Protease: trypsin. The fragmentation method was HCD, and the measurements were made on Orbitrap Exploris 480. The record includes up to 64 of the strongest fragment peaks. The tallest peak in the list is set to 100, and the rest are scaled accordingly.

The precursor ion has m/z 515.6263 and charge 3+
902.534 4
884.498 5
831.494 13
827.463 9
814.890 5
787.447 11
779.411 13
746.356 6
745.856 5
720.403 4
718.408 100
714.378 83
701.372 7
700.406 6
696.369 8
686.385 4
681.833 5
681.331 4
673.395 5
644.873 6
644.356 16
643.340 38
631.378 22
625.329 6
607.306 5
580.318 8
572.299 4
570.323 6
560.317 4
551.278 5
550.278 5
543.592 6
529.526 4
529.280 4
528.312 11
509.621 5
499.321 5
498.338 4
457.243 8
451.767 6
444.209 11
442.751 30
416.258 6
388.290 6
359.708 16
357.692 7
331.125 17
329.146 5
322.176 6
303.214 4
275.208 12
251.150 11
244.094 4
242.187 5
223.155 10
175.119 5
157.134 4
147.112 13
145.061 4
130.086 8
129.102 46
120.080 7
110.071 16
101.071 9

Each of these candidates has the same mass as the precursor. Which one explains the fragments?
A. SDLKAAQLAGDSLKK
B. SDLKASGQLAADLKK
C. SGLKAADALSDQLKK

C, SGLKAADALSDQLKK. Count the b and y ions that match: 10 for A, 3 for B and 17 for C.

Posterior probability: 99%
Peak assignments: [(147.112, "y1 +K"), (275.208, "y2 +K"), (388.290, "y3 +L"), (631.378, "y5 +DQ"), (718.408, "y6 +S"), (359.708, "y6^2+"), (831.494, "y7 +L"), (902.534, "y8 +A"), (451.767, "y8^2+"), (580.318, "y11^2+ +AAD"), (145.061, "b2 +SG"), (528.312, "b6"), (643.340, "b7 +D"), (322.176, "b7^2+"), (714.378, "b8 +A"), (357.692, "b8^2+"), (827.463, "b9 +L"), (129.102, "y1-H2O"), (130.086, "y1-NH3"), (498.338, "y4-H2O"), (499.321, "y4-NH3"), (700.406, "y6-H2O"), (701.372, "y6-NH3"), (720.403, "y14-H2O^2+"), (625.329, "b7-H2O"), (696.369, "b8-H2O"), (686.385, "a8"), (509.621, "prec-H2O^3+"), (242.187, "LK internal"), (244.094, "DQ internal"), (329.146, "AADA internal"), (331.125, "SDQ internal"), (444.209, "LSDQ internal"), (101.071, "imm. Q")]